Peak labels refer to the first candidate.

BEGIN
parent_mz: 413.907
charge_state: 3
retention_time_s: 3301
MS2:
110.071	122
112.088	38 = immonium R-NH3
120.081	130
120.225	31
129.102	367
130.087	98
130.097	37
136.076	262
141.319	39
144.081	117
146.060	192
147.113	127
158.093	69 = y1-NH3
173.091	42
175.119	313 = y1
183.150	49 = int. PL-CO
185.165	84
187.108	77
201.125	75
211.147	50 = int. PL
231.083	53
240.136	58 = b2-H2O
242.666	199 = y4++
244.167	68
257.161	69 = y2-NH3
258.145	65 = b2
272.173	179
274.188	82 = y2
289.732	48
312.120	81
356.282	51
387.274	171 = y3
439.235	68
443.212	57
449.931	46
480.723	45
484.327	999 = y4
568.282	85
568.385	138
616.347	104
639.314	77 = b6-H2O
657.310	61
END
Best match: EKQEAAVPLVR
Est. probability: 99%
Protein match: Ras GTPase-activating protein 3 (RASA3, Q14644)
Precursor neutral mass: 1238.699 Da

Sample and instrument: Taxonomy: Homo sapiens. Recorded for this sample: material: immortalized podocytes, streptavidin pulldown; treatment: BioID bait Rac1; genotype: wild type. The protease here was trypsin. MS used: Orbitrap Fusion.